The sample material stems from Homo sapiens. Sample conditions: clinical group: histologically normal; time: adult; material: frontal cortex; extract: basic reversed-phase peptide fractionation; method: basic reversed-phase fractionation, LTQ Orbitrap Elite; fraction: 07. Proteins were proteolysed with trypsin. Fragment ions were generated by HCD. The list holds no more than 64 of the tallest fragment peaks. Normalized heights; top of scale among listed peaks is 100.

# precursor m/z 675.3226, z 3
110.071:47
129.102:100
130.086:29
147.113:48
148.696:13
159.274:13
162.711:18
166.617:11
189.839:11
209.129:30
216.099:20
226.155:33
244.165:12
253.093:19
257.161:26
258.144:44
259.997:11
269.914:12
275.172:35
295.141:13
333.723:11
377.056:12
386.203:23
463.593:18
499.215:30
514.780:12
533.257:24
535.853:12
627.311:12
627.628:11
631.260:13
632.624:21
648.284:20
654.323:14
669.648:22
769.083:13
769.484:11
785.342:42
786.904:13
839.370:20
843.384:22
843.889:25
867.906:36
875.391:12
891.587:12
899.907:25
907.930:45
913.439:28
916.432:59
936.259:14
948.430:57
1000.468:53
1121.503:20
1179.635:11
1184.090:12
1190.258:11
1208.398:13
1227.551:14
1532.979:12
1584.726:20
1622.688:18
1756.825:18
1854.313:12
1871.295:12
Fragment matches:
ion	m/z
y1-H2O	129.10
y16-CH4SO(2+)	916.43
y16(2+)	948.43
y8	1000.47
y1	147.11
immonium H	110.07
y2-NH3	258.14
y6	785.34
y15-CH4SO(2+)	867.91
y2	275.17
b2	226.16
int. PSQAD	499.22
b2-NH3	209.13
y1-NH3	130.09
y7	913.44
y2-H2O	257.16
y15(2+)	899.91
y4	533.26
y3-H2O	386.20
precursor-NH3(3+)	669.65
y16(3+)	632.62
y5	648.28
int. SQ	216.10
int. HD	253.09
y5-NH3	631.26
b15(2+)	875.39
b6	627.31
Match: KPSQADM(+15.99)LHSKHDEEQK
Confidence: 99%
Modified residues: oxidation on M7
Precursor mass error: +1.5 ppm
Matched intensity: 62%
Protein match: Ermin (ERMN, Q8TAM6)
Protein positions: 164-180
Protein's organism: Homo sapiens
Precursor neutral mass: 2022.946 Da